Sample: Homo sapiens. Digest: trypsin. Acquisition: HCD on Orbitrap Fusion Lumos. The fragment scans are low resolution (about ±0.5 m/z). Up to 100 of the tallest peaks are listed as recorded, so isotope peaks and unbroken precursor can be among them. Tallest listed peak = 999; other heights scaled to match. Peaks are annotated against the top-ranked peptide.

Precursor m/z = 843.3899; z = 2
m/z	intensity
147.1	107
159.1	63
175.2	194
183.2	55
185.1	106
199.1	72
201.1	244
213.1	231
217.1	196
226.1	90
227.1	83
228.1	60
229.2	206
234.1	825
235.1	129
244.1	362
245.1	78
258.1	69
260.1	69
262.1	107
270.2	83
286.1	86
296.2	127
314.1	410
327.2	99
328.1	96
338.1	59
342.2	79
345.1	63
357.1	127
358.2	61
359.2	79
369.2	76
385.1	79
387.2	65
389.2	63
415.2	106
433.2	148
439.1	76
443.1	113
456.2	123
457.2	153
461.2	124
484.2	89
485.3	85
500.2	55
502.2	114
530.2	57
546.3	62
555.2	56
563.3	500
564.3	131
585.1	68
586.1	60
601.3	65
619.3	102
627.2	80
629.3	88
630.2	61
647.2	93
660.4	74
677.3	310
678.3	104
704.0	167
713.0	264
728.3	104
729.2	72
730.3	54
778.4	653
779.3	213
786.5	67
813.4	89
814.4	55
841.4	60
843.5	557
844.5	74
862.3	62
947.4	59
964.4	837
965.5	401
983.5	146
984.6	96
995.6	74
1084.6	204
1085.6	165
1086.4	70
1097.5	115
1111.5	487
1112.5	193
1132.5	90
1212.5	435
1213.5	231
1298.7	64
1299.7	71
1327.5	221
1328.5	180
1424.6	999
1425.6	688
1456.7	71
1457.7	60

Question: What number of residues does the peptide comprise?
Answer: It contains 13 residues.

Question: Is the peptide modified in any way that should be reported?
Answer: No, none.

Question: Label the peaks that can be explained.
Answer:
imm W: 159.1
y1: 175.2
a2: 234.1
b2-H2O: 244.1
b2: 262.1
y2: 338.1
b3-NH3: 342.2
b3: 359.2
b4-H2O: 456.2
b4-NH3: 457.2
y4-NH3: 546.3
y4: 563.3
y4 isotope: 564.3
y5-NH3: 660.4
y5: 677.3
y5 isotope: 678.3
y11-H2O++: 704.0
y11++: 713.0
y6: 778.4
y6 isotope: 779.3
y12++: 786.5
y7-NH3: 947.4
y7: 964.4
y7 isotope: 965.5
y8: 1111.5
y8 isotope: 1112.5
y9: 1212.5
y9 isotope: 1213.5
y10: 1327.5
y10 isotope: 1328.5
y11: 1424.6
y11 isotope: 1425.6

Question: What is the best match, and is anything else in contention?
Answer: NFPDTFWTNPQYR [99%]

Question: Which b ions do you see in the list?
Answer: b2 and b3.

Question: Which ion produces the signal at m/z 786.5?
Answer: m/z 786.5 is labelled y12++, which refers to the last 12 residues (FPDTFWTNPQYR), charge 2+.

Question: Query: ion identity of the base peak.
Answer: m/z 1424.6 = y11; the last 11 residues (PDTFWTNPQYR), charge 1+.

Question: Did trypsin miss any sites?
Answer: Zero.